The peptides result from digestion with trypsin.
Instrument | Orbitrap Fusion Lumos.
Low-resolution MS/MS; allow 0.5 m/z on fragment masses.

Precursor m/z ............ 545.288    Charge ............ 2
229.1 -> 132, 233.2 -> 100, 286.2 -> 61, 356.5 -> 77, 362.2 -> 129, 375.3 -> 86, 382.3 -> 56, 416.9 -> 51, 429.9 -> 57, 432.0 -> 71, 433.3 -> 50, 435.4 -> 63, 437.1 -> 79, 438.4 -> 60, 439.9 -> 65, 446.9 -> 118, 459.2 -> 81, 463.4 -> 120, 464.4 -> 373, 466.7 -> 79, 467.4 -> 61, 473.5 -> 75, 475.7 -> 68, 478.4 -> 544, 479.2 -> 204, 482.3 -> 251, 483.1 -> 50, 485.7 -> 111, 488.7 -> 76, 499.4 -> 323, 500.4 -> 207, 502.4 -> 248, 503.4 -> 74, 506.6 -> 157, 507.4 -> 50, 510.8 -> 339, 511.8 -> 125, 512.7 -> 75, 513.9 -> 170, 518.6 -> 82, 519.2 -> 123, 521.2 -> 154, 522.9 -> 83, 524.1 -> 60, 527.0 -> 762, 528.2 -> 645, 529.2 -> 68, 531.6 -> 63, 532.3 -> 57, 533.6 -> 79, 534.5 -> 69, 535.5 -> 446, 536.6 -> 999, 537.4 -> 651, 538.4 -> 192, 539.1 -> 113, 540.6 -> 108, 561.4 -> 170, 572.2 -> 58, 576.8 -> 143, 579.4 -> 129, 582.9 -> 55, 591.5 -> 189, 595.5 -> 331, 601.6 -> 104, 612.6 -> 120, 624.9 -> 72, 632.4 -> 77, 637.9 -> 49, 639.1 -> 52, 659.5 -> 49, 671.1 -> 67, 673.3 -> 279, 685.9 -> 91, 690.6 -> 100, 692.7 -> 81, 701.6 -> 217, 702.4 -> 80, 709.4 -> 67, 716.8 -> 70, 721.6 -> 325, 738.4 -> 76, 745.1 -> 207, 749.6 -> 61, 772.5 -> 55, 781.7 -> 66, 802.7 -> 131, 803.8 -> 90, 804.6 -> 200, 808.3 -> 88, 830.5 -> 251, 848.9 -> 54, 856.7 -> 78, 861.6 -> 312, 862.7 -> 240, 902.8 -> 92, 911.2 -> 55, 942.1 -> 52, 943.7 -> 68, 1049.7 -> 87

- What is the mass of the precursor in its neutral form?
  Neutral mass = 2 × (m/z − 1.00728) = 1088.561 Da.

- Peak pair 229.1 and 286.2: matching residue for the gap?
  Subtraction gives 57.1, which matches the residue mass of glycine (G) (57.0).

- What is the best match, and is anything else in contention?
  NNGNVLPFSK
P(correct): 99%

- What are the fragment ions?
  478.4 = y4; 591.5 = y5; 690.6 = y6; 804.6 = y7; 861.6 = y8; 229.1 = b2; 286.2 = b3; 499.4 = b5; 709.4 = b7; 382.3 = b4-H2O; 482.3 = b5-NH3; 536.6 = prec-H2O++; 479.2 = y4 isotope

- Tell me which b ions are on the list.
  b2, b3, b5 and b7.

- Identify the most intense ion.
  The ion observed at m/z 536.6 is prec-H2O++. It represents the whole peptide after loss of water.